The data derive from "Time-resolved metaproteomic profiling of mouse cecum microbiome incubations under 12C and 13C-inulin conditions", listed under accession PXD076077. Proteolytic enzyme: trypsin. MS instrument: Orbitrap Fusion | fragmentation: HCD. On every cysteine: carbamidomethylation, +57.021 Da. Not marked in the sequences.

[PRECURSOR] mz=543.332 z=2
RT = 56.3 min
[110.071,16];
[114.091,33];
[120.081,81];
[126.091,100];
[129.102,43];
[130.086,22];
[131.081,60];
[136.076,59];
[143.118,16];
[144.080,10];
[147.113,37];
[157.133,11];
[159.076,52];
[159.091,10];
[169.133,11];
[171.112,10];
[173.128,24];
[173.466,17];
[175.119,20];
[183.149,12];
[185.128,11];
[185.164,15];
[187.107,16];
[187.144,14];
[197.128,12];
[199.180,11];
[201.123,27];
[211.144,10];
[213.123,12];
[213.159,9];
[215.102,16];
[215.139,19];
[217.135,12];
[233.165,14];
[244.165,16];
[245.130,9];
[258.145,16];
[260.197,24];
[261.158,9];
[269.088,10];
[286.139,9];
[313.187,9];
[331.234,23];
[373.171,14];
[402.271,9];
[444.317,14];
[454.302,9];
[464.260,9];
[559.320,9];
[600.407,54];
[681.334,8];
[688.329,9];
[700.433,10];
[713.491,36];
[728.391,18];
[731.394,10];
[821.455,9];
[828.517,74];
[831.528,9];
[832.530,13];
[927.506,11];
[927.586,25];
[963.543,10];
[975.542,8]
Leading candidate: SAVDLGVLALK
Estimated confidence: very strong
Mods: none | Formula: C49H88N12O15 | Calculated monoisotopic mass: 1084.6492 Da | Matched intensity: 38% | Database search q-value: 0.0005 | Stretches of unproven order: S1-A2, G6-V7
Peak identities: 147.11: y1 | 260.20: y2 | 331.23: y3 | 444.32: y4 | 600.41: y6 | 713.49: y7 | 828.52: y8 | 927.59: y9 | 159.08: b2 | 258.15: b3 | 373.17: b4 | 129.10: y1-H2O | 130.09: y1-NH3 | 131.08: a2 | 286.14: int AVD